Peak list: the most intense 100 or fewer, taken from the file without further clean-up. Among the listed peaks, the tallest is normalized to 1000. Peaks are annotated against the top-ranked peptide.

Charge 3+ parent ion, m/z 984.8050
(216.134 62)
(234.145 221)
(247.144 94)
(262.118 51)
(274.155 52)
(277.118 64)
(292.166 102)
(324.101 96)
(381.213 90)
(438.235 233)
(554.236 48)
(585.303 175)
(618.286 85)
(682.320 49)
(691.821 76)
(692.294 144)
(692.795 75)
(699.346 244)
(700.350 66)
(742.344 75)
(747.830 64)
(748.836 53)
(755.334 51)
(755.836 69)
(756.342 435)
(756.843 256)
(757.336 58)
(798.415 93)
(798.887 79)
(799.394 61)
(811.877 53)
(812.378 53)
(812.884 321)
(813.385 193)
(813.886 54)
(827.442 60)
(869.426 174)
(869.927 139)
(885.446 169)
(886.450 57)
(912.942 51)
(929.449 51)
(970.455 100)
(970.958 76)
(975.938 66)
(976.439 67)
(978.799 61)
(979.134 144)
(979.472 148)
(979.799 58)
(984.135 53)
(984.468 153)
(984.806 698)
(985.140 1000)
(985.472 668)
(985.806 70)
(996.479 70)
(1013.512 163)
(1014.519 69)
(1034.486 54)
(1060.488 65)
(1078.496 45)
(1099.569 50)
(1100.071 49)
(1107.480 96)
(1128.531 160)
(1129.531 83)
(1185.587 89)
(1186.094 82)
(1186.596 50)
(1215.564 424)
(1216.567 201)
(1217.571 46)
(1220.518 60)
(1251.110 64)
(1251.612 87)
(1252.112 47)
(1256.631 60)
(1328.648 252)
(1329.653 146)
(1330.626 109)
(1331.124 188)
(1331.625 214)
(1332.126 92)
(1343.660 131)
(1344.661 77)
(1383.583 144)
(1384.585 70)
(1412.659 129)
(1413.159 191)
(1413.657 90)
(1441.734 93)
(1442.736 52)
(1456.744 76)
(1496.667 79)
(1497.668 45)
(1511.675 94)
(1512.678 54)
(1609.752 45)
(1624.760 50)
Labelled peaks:
| m/z | ion |
|---|---|
| 234.145 | y2 |
| 381.213 | y3 |
| 438.235 | y4 |
| 585.303 | y5 |
| 699.346 | y6 |
| 798.415 | y7 |
| 885.446 | y8 |
| 1013.512 | y9 |
| 1128.531 | y10 |
| 1215.564 | y11 |
| 1328.648 | y12 |
| 1441.734 | y13 |
| 1099.569 | y19++ |
| 1185.587 | y21++ |
| 1251.110 | y22++ |
| 1412.659 | y24++ |
| 292.166 | b2 |
| 618.286 | b10++ |
| 691.821 | b11++ |
| 1511.675 | b12 |
| 756.342 | b12++ |
| 1624.760 | b13 |
| 812.884 | b13++ |
| 869.426 | b14++ |
| 912.942 | b15++ |
| 970.455 | b16++ |
| 1034.486 | b17++ |
| 216.134 | y2-H2O |
| 682.320 | y6-NH3 |
| 996.479 | y9-NH3 |
| 274.155 | b2-H2O |
| 747.830 | b12-NH3++ |
| 979.134 | p-NH3+++ |
| 984.806 | p+++ |
| 262.118 | NF internal |
| 277.118 | FE internal |
| 324.101 | YC[Carbamidomethyl] internal |
| 700.350 | y6 isotope |
| 756.843 | b12++ isotope |
| 813.385 | b13++ isotope |
| 813.886 | b13++ 2nd isotope |
| 869.927 | b14++ isotope |
| 886.450 | y8 isotope |
| 970.958 | b16++ isotope |
| 979.472 | p-NH3+++ isotope |
| 979.799 | p-NH3+++ 2nd isotope |
| 985.140 | p+++ isotope |
| 985.472 | p+++ 2nd isotope |
| 985.806 | p+++ 3rd isotope |
| 1014.519 | y9 isotope |
| 1100.071 | y19++ isotope |
| 1129.531 | y10 isotope |
| 1186.094 | y21++ isotope |
| 1186.596 | y21++ 2nd isotope |
| 1216.567 | y11 isotope |
| 1217.571 | y11 2nd isotope |
| 1251.612 | y22++ isotope |
| 1252.112 | y22++ 2nd isotope |
| 1329.653 | y12 isotope |
| 1413.159 | y24++ isotope |
| 1413.657 | y24++ 2nd isotope |
| 1442.736 | y13 isotope |
| 1512.678 | b12 isotope |
Sequences that fit:
* KYC[Carbamidomethyl]MGDRPVQFEILSDQSVNFGFSK (0.99)
Theoretical neutral mass: 2951.3946 Da; Mass error: -0.5 ppm; Intensity explained: 76%; Cleavages seen: 19 of 24; From protein: Double-strand break repair protein MRE11 (MRE11, P49959)

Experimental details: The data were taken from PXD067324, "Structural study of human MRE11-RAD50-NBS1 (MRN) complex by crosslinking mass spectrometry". The sample derives from Homo sapiens. MRN (Expi293F) with 80 bp dsDNA, ATP and ATM crosslinked with BS3, SDS-PAGE, in-gel trypsin digestion, C18 StageTips; EASY-nLC 1200 55 cm C18 column, Orbitrap Exploris 480 DDA top10, stepped HCD; xiSEARCH crosslink search. Experimental condition: material: purified recombinant MRN complex with ATM and DNA; strain: Expi293F (expression host); treatment: BS3 crosslinking with 80 bp dsDNA, ATP and ATM; extract: in-gel trypsin digest. The digestion used trypsin. Spectrometer: Orbitrap Exploris 480. Charge deconvolution was applied to those fragments whose charge was readable.